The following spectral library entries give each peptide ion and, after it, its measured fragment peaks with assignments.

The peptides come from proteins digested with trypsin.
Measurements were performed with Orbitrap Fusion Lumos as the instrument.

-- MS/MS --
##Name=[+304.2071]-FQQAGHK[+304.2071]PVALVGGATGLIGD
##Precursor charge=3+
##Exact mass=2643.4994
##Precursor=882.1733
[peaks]
226.812|16.76  226.828|31.84  304.150|7.97 [y3+]  305.214|9.52 [intact tag]
388.289|9.47  452.284|11.72 [b1+]  469.277|24.76  487.261|8.58 [b6++]
534.650|24.99  558.330|48.85  586.696|8.30  596.025|81.98
619.717|13.78  629.048|64.55  648.056|22.66  667.062|59.38
681.410|22.73  689.415|16.15  690.741|68.02  703.413|100.00 [b7++]
718.421|38.13  724.424|37.96  737.429|60.35  743.431|67.63 [b8-NH3++]
801.473|26.49 [b9++]  836.461|10.67 [b5+]  836.990|47.41 [b10++]  879.538|14.20
893.533|45.36 [b11++]  943.068|28.47 [b12++]  971.584|10.10 [b13++]  973.520|12.52 [b6+]
990.544|8.27  1000.084|16.31 [b14++]  1035.606|19.71 [b15++]  1037.078|8.74
1105.636|13.55 [b17-H2O++]  1114.645|22.92 [b17++]  1272.631|8.06  1359.668|9.91
Match confidence: confident, 99%

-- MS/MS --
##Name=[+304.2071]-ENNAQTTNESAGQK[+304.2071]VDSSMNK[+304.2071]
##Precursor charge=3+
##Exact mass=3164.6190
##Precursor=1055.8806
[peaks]
226.822|22.16  232.176|22.17  233.186|19.40  305.216|19.69 [intact tag]
388.289|13.24  434.259|31.76 [b1+]  451.321|28.86 [y1+]  548.298|14.04 [b2+]
565.367|26.79 [y2+]  662.343|32.69 [b3+]  696.404|16.96 [y3+]  733.381|39.86 [b4+]
758.937|17.76 [y8++]  783.437|19.40 [y4+]  851.479|31.53 [y10++]  861.440|49.80 [b5+]
870.468|75.84 [y5+]  886.993|18.02 [y11++]  930.513|29.11 [y12++]  962.487|24.72 [b6+]
985.494|47.21 [y6+]  1041.538|30.55 [b14++]  1049.878|36.40 [prec-H2O+++]  1050.207|91.33 [prec-NH3+++]
1084.562|30.07 [y7+]  1091.074|16.95 [b15++]  1102.581|12.07 [y15++]  1148.588|39.27 [b16++]
1153.103|15.08 [y16++]  1177.583|14.10 [b8+]  1306.621|22.79 [b9+]  1358.167|17.69 [b20++]
1464.691|13.93 [b11+]  1485.728|12.03  1493.744|18.24  1494.242|44.17
1497.242|17.45  1502.260|11.91  1502.753|100.00  1505.756|42.68
Match confidence: confident, 99%

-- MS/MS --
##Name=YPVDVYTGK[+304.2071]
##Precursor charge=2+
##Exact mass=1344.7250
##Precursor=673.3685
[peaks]
136.075|20.43 [immonium Y]  226.818|24.79  230.170|11.87  233.128|28.32 [a2+]
261.123|41.67 [b2+]  305.214|14.86 [intact tag]  312.155|83.40 [internal PVD]  314.170|3.91 [internal VDV]
323.225|3.66  342.181|4.64 [b3-H2O+]  360.192|9.17 [b3+]  378.165|4.97 [internal DVY]
383.229|22.53  388.289|12.78  411.223|31.25 [internal PVDV]  451.321|29.10 [y1+]
457.208|4.34 [b4-H2O+]  475.218|55.81 [b4+]  508.341|72.66 [y2+]  529.266|5.58
546.291|37.06 [a5+]  560.374|4.16  574.285|19.69 [b5+]  608.386|4.16
609.389|100.00 [y3+]  645.461|3.66  657.324|3.51  709.356|4.89
754.444|6.74 [y4-H2O+]  772.451|97.95 [y4+]  871.520|24.26 [y5+]  929.109|5.34
929.612|7.27  931.115|7.06  986.548|51.42 [y6+]  1085.614|17.77 [y7+]
1095.599|3.69  1184.606|5.55  1188.628|4.94  1190.633|6.18
Match confidence: confident, 99%